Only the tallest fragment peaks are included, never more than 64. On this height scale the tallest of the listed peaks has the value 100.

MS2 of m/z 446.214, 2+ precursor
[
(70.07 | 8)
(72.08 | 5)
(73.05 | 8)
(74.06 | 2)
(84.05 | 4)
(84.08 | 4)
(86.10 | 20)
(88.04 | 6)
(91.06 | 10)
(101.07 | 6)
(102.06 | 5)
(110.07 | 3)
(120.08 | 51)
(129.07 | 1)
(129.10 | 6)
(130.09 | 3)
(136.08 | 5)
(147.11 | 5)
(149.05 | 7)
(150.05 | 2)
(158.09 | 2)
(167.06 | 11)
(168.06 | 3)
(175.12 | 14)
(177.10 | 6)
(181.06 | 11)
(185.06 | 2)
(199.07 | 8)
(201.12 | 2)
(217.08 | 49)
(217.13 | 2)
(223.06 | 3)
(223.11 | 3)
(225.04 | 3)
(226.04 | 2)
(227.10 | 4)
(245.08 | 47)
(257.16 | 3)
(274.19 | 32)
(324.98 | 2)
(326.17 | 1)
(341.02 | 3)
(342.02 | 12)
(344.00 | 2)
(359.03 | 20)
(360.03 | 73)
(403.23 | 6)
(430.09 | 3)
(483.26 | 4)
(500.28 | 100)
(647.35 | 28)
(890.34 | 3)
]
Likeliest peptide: DEFPEVR
Match probability: 99%
Elemental formula: C39H58N10O14
Calculated monoisotopic mass: 890.4134 Da
Matched intensity: 59%
Bond coverage: 5 of 6
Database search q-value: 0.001
From protein: Protein phosphatase PP2A regulatory subunit A (SMACR_01919, A0A8S8ZHQ9)
Position in protein: 374-380
Protein's organism: Sordaria macrospora
Precursor neutral mass: 890.413 Da
Order not fixed by the main ion series: D1-E2
Explained peaks:
| m/z | ion |
|---|---|
| 175.12 | y1+ +R |
| 274.19 | y2+ +V |
| 403.23 | y3+ +E |
| 500.28 | y4+ +P |
| 647.35 | y5+ +F |
| 245.08 | b2+ +DE |
| 158.09 | y1-NH3+ |
| 257.16 | y2-NH3+ |
| 483.26 | y4-NH3+ |
| 88.04 | a1+ |
| 217.08 | a2+ |
| 227.10 | internal-PE |
| 326.17 | internal-PEV |
| 70.07 | P immonium |
| 72.08 | V immonium |
| 84.05 | E-H2O immonium |
| 102.06 | E immonium |
| 120.08 | F immonium |

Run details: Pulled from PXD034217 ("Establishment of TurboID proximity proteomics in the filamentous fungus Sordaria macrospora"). The sample was prepared from Sordaria macrospora. Sample conditions: material: mycelium; medium: Sordaria Westergaard's medium with 50 nM biotin and 40 mg/L arginine; time: 4 days growth; treatment: biotin boost 10 µM, 30 min; extract: biotin affinity purification (Strep-Tactin). Peptides were produced with trypsin as the protease. The spectra were recorded on Q Exactive HF. Fragments with a clear isotope pattern were recalculated as singly charged ions.